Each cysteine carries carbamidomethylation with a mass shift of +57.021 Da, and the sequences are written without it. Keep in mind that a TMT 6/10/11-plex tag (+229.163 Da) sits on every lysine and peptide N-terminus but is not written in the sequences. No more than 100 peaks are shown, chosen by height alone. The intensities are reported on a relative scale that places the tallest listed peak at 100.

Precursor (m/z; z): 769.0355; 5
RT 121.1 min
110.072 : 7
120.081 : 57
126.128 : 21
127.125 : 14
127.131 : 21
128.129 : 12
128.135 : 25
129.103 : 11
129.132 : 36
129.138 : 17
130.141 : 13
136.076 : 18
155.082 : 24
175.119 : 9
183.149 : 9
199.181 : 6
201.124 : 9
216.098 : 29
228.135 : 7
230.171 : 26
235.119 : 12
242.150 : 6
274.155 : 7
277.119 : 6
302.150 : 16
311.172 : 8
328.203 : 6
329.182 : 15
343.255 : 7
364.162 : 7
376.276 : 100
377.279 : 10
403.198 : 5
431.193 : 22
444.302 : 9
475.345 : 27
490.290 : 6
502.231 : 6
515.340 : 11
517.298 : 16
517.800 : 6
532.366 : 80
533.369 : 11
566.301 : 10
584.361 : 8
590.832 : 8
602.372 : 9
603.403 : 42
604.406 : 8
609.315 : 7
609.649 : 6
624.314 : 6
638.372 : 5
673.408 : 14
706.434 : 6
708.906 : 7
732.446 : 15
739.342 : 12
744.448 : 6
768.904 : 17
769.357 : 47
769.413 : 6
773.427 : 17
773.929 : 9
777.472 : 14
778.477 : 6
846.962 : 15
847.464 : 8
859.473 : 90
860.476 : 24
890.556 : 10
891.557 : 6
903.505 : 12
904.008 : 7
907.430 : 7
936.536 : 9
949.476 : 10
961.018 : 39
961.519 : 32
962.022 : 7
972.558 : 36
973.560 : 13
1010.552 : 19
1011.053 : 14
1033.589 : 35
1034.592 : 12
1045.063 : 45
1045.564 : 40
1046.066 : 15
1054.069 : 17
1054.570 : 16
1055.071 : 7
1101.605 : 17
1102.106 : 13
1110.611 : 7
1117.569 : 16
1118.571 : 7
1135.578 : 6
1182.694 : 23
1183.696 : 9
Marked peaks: 376.276 y1, 859.473 b7, 532.366 y3, 120.081 immonium F, 1045.063 b18-H2O²⁺, 603.403 y4, 1045.564 b18-H2O²⁺ M+1, 961.018 b16²⁺, 129.132 reporter, 972.558 b8, 1033.589 y8, 961.519 b16²⁺ M+1, 216.098 internal-SQ, 475.345 y2, 230.171 intact tag, 128.135 reporter, 155.082 internal-PG, 860.476 b7 M+1, 1182.694 b10, 431.193 internal-PGFE, 126.128 reporter, 127.131 reporter, 1010.552 b17²⁺, 1054.069 b18²⁺, 773.427 b13²⁺, 1101.605 b19-H2O²⁺, 129.138 reporter, 517.298 y8²⁺, 302.150 internal-FPG, 1054.570 b18²⁺ M+1, 329.182 internal-ISQ, 732.446 y5, 846.962 b14²⁺, 1046.066 b18-H2O²⁺ M+2, 127.125 reporter, 1011.053 b17²⁺ M+1, 673.408 b5, 1102.106 b19-H2O²⁺ M+1, 973.560 b8 M+1, 130.141 reporter, 903.505 b15²⁺, 739.342 internal-PHEFLD, 128.129 reporter, 1034.592 y8 M+1, 235.119 internal-PH, 533.369 y3 M+1, 515.340 b3, 377.279 y1 M+1, 602.372 b4, 1183.696 b10 M+1, 201.124 internal-SL, 936.536 y7, 773.929 b13²⁺ M+1, 444.302 b2, 590.832 y9²⁺, 311.172 internal-ISQ-H2O, 847.464 b14²⁺ M+1, 604.406 y4 M+1, 584.361 b4-H2O, 228.135 internal-AGV, 110.072 immonium H, 708.906 b12²⁺, 1110.611 b19²⁺, 1055.071 b18²⁺ M+2, 904.008 b15²⁺ M+1, 962.022 b16²⁺ M+2, 364.162 internal-PHE, 502.231 internal-PGFEA, 517.800 y8²⁺ M+1, 242.150 internal-QL, 744.448 b6, 277.119 internal-EF, 624.314 internal-PHEFL, 638.372 y10-H2O²⁺
Possible sequences:
* TIASAADIPLPHEFLDVSLISQLFPGFEAGVK (confidence 0.99)
Formula: C174[13C]8H284N38[15N]2O50
Calculated mass: 3840.1119 Da
Mass error: +7.6 ppm
Backbone bonds with an ion: 24 of 31
Protein match: Photosystem I P700 chlorophyll a apoprotein A1 (psaA, Q31LJ0)
Position in protein: 242-273
Taxon: Synechococcus elongatus

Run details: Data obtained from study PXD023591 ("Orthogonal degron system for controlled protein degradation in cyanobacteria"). The sample under study is from Synechococcus elongatus PCC 7942 = FACHB-805. Conditions of this sample: strain: PCC 7942; method: TMT labelling, nanoLC-MS/MS Q Exactive HF-X, HCD DDA; mixed conditions: uninduced, 2 h induced, 4 h induced degron system (3 replicates each). The protease used was trypsin.